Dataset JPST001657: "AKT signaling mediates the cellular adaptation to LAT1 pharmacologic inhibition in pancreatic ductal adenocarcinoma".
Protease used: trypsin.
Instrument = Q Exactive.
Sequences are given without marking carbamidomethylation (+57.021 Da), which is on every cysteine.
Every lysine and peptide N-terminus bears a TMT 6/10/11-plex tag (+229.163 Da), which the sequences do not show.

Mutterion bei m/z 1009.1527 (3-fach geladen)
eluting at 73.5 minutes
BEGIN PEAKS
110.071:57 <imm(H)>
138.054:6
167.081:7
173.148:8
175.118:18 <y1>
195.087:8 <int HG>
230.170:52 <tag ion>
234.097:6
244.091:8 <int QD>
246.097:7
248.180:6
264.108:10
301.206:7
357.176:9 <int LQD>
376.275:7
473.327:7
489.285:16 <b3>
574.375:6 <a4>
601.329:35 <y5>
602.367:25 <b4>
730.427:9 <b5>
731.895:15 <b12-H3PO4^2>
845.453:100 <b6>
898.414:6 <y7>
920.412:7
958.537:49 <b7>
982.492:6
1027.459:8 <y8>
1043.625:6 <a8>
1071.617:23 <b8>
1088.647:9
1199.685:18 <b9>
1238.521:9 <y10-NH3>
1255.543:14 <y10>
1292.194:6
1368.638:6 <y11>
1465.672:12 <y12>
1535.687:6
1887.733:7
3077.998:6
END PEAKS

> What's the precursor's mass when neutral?
3024.436 Da, from (m/z − 1.00728) × 3.

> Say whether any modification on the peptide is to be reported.
Yes. To be listed: phosphorylation on S12.

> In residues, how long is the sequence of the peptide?
Length: 24 residues.

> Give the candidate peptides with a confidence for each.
{"TGTLQDLIQHGS[+79.9663]PINNECHPSLER": "almost certain, 99%"}

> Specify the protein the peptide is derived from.
Protein TASOR 2 (TASOR2, Q5VWN6), residues 1014 to 1037.

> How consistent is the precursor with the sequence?
Calculated m/z 1009.1515 implies an error of +1.2 ppm.